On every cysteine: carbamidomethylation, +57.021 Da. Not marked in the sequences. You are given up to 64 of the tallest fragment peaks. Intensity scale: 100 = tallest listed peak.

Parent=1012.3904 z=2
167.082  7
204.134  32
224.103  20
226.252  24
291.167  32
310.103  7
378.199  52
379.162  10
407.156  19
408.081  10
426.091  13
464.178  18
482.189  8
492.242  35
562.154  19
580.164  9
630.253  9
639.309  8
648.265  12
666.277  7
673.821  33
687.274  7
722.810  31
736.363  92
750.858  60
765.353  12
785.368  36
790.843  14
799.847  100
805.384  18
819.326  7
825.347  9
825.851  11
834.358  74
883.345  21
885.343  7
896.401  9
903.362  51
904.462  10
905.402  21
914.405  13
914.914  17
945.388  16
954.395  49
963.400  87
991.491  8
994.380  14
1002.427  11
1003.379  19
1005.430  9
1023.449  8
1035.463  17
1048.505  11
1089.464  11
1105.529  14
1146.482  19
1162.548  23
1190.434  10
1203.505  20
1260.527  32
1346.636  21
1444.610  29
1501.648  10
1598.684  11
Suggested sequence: EES(ph)PGPSGGGSVS(ph)PFNSSGK (secure, 99%)
Modified residues: phosphorylation on S3 and phosphorylation on S13
Elemental formula: C77H120N22O38P2
Mass error: +2.6 ppm
Cleavages seen: 15 of 19
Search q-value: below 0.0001
Order not fixed by the main ion series: P4-G5, P6-S7, G19-K20
What each peak is: [(204.134, "y2"), (291.167, "y3"), (378.199, "y4"), (492.242, "y5"), (639.309, "y6"), (736.363, "y7"), (903.362, "y8"), (1002.427, "y9"), (1089.464, "y10"), (1146.482, "y11"), (1203.505, "y12"), (1260.527, "y13"), (1444.610, "y15"), (722.810, "y15(2+)"), (1598.684, "y17"), (799.847, "y17(2+)"), (883.345, "y18(2+)"), (426.091, "b3"), (580.164, "b5"), (805.384, "y8-H3PO4"), (885.343, "y8-H2O"), (991.491, "y10-H3PO4"), (1048.505, "y11-H3PO4"), (1105.529, "y12-H3PO4"), (1162.548, "y13-H3PO4"), (1346.636, "y15-H3PO4"), (673.821, "y15-H3PO4(2+)"), (750.858, "y17-H3PO4(2+)"), (790.843, "y17-H2O(2+)"), (834.358, "y18-H3PO4(2+)"), (408.081, "b3-H2O"), (482.189, "b5-H3PO4"), (562.154, "b5-H2O"), (666.277, "b7-H3PO4"), (1190.434, "b13-H3PO4"), (963.400, "precursor-H3PO4(2+)"), (1003.379, "precursor-H2O(2+)")]

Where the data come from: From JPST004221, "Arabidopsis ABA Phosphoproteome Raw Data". Source organism: Arabidopsis thaliana. The sample: strain: Col-0; genotype: wild type; material: shoot; treatment: abscisic acid (ABA); dose: 50 µM; time: 90 min; extract: phosphopeptide enrichment (HAMMOC). The digest was prepared with trypsin. These are HCD spectra acquired on Q Exactive.